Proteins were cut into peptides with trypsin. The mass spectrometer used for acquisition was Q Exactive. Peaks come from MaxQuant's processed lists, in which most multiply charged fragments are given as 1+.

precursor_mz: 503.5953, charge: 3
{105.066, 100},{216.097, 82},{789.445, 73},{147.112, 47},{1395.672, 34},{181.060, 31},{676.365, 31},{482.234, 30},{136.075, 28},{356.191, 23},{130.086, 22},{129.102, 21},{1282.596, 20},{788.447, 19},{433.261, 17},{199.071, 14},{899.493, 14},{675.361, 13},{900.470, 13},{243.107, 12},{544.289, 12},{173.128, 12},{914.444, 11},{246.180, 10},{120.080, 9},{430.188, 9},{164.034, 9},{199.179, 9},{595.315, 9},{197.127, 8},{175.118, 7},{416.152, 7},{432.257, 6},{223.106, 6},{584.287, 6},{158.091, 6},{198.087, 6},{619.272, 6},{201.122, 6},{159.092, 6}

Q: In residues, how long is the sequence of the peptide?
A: 13 residues.

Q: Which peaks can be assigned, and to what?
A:
1395.672 → y12
482.234 → y4
136.075 → imm(Y)
1282.596 → y11
914.444 → b8
199.179 → a2
595.315 → y5
175.118 → y1
584.287 → y10^2+
158.091 → y1-17

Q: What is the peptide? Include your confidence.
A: ILDRETGEISYGR
ID confidence: confident

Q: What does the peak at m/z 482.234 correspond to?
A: m/z 482.234 is labelled y4, which refers to the last 4 residues (SYGR), charge 1+.

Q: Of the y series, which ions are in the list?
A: y1, y4, y5, y10, y11 and y12.